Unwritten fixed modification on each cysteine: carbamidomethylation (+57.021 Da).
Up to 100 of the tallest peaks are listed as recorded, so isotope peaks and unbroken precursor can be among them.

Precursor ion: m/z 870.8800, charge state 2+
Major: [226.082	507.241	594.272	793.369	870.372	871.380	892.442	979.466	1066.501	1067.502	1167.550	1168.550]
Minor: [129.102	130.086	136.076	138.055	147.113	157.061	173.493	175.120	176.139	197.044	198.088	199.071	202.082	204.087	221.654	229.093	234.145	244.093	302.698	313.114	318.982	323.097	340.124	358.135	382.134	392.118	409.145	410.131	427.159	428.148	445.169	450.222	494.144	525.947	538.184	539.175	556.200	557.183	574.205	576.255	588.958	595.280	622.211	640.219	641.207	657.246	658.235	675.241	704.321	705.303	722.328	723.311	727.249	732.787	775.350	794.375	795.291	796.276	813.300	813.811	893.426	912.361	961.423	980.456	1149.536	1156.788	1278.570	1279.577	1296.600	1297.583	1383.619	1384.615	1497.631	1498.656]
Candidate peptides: {"(ac)-SNNSETSSVAQSGSESK": "confident, 99%"}
PTMs: acetylation on the N-terminus | Chemical formula: C66H109N21O34 | Calculated monoisotopic mass: 1739.7446 Da | Precursor error: +0.5 ppm | Explained intensity: 71% | Residues whose order the peaks leave open: S1-N2, S14-E15
Matched peaks: [(793.369, "y8"), (1167.550, "y12"), (594.272, "y6"), (1066.501, "y11"), (979.466, "y10"), (1168.550, "y12 13C"), (226.082, "b2-H2O"), (892.442, "y9"), (507.241, "y5"), (1067.502, "y11 13C"), (1296.600, "y13"), (722.328, "y7"), (794.375, "y8 13C"), (1383.619, "y14"), (234.145, "y2"), (244.093, "b2"), (340.124, "b3-H2O"), (129.102, "y1-H2O"), (358.135, "b3"), (427.159, "b4-H2O"), (705.303, "y7-NH3"), (556.200, "b5-H2O"), (595.280, "y6 13C"), (1384.615, "y14 13C"), (202.082, "internal NS"), (1278.570, "y13-H2O"), (657.246, "b6-H2O"), (574.205, "b5"), (704.321, "y7-H2O"), (450.222, "y4"), (445.169, "b4"), (557.183, "b5-NH3"), (1279.577, "y13-H2O 13C"), (1149.536, "y12-H2O"), (428.148, "b4-NH3"), (130.086, "y1-NH3"), (658.235, "b6-NH3"), (229.093, "internal NN"), (147.113, "y1"), (576.255, "y6-H2O"), (775.350, "y8-H2O")]

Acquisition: This one is from Homo sapiens. Recorded for this sample: strain: OVISE; material: cultured cells; genotype: ARID1A mutant with tet-inducible wild-type ARID1A; treatment: vehicle (DMSO); time: 96 h; medium: RPMI 1640 with 10% fetal calf serum. Proteolysis: trypsin. Note that fragmentation was by HCD.